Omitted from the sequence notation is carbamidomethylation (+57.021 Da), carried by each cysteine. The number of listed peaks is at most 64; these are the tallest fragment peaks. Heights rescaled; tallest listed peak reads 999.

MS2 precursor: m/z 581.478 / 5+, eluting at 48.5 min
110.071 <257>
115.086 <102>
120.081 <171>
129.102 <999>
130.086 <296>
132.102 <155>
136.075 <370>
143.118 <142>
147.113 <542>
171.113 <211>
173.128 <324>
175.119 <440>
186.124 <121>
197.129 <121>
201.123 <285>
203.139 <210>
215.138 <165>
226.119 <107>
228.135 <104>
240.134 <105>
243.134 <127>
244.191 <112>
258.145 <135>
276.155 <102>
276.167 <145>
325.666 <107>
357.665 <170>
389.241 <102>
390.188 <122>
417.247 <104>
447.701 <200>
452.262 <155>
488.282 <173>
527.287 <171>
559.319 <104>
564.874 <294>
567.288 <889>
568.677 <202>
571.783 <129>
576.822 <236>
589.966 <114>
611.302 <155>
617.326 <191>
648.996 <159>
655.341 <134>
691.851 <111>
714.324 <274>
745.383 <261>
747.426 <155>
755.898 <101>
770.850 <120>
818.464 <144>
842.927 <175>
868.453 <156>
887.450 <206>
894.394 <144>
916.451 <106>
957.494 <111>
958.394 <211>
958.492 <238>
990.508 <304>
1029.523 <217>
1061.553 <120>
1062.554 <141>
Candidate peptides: {"QLRADM(+15.99)EDLMSSKDDVGKNVHELEK": "55%", "QLRADMEDLM(+15.99)SSKDDVGKNVHELEK": "35%"}
Too few site-determining ions to place the modification firmly.
Precursor neutral mass: 2902.354 Da
Peak identities, assuming the first: 129.102: y1-H2O, 567.288: b5-NH3, 147.113: y1, 130.086: y1-NH3, 714.324: b6-NH3, 110.071: immonium H, 576.822: y10++, 958.394: b8-NH3, 842.927: y15++, 527.287: y9++, 357.665: b6-NH3++, 868.453: y7, 452.262: b4-NH3, 258.145: y2-H2O, 655.341: y5, 691.851: y12++, 389.241: y3, 276.155: y2, 755.898: y13++

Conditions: The sample originates from Homo sapiens. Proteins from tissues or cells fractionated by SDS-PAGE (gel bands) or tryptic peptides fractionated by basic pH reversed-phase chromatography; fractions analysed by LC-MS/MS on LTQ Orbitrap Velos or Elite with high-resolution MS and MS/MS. Protease used: trypsin. The method of fragmentation was HCD.